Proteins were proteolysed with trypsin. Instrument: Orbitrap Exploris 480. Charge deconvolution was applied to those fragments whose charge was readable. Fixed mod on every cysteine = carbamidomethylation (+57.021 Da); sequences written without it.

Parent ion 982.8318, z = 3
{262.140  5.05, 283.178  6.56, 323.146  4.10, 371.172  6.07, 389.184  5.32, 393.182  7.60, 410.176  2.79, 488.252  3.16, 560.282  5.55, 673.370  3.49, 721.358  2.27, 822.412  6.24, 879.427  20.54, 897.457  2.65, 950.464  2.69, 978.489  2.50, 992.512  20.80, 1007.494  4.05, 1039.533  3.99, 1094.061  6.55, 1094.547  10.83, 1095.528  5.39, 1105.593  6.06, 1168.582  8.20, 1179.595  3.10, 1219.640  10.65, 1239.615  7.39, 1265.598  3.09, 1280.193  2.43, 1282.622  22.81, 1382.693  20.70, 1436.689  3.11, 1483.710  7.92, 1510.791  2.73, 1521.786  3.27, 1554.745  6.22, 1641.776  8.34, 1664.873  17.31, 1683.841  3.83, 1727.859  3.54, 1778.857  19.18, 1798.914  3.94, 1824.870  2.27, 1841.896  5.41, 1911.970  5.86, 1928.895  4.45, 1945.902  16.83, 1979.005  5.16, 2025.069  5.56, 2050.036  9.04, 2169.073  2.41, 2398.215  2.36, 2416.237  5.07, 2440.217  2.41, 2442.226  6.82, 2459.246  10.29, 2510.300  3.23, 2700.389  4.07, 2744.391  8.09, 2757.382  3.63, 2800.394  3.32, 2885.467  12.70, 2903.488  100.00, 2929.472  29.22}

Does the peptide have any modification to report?
Yes. Modification list: carbamylation on K6.

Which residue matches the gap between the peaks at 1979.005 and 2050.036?
A gap of 71.031 fits alanine (A), residue mass 71.037.

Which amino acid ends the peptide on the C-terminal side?
K = lysine.

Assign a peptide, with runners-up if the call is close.
TTWVTK(carb)HAAENPGKYNILGTNTIMDK, probability 0.90

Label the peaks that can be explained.
y2 at 262.140 | y3 at 393.182 | y6 at 721.358 | y7 at 822.412 | y8 at 879.427 | y9 at 992.512 | y10 at 1105.593 | y11 at 1219.640 | y12 at 1382.693 | y13 at 1510.791 | y15 at 1664.873 | y18 at 1979.005 | y19 at 2050.036 | y20^2+ at 1094.061 | y21^2+ at 1179.595 | y22 at 2459.246 | y24 at 2744.391 | b3 at 389.184 | b4 at 488.252 | b7 at 897.457 | b9 at 1039.533 | b10 at 1168.582 | b11 at 1282.622 | b13 at 1436.689 | b15 at 1727.859 | b16 at 1841.896 | b25 at 2800.394 | y20-H2O at 2169.073 | y22-NH3 at 2442.226 | b3-H2O at 371.172 | b11-NH3 at 1265.598 | b16-NH3 at 1824.870 | int PGK at 283.178 | int PGKYN at 560.282 | int PGKYNI at 673.370

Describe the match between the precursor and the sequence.
The m/z calculates to 982.8308, so the error is +1.0 ppm.

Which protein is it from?
Heterogeneous nuclear ribonucleoprotein U (HNRNPU, Q00839), residues 511 to 536.

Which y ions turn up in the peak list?
y2, y3, y6, y7, y8, y9, y10, y11, y12, y13, y15, y18, y19, y20, y21, y22 and y24.